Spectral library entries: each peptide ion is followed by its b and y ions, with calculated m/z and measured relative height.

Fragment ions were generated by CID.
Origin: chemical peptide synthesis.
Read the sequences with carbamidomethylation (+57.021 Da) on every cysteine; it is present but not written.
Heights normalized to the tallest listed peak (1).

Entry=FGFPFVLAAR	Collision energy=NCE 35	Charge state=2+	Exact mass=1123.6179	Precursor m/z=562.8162
m/z|RelativeIntensity|ion
205.0972|0.050|b(2)
246.1561|0.030|y(2)
317.1932|0.060|y(3)
352.1656|0.230|b(3)
387.2371|0.340|y(7)++
430.2773|0.100|y(4)
449.2183|0.020|b(4)
460.7713|0.350|y(8)++
529.3456|0.060|y(5)
596.2867|0.020|b(5)
676.4141|0.050|y(6)
695.3552|0.060|b(6)
773.4669|1.000|y(7)
808.4392|0.050|b(7)
879.4763|0.020|b(8)
920.5353|0.030|y(8)
950.5134|0.010|b(9)
977.5567|0.020|y(9)

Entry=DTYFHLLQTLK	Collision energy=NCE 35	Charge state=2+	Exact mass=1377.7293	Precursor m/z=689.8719
m/z|RelativeIntensity|ion
217.0819|0.020|b(2)
260.1969|0.040|y(2)
361.2445|0.150|y(3)
380.1452|0.110|b(3)
426.7687|0.200|y(7)++
489.3031|0.200|y(4)
500.3029|0.350|y(8)++
509.7533|0.020|b(8)++
527.2136|0.050|b(4)
560.2771|0.070|b(9)++
581.8346|0.580|y(9)++
602.3872|0.500|y(5)
616.8192|0.010|b(10)++
632.3585|0.490|y(10)++
664.2725|0.270|b(5)
715.4713|0.600|y(6)
777.3566|0.310|b(6)
852.5302|1.000|y(7)
890.4407|0.260|b(7)
999.5986|0.410|y(8)
1018.4993|0.180|b(8)
1119.5470|0.090|b(9)
1162.6619|0.070|y(9)
1232.6310|0.080|b(10)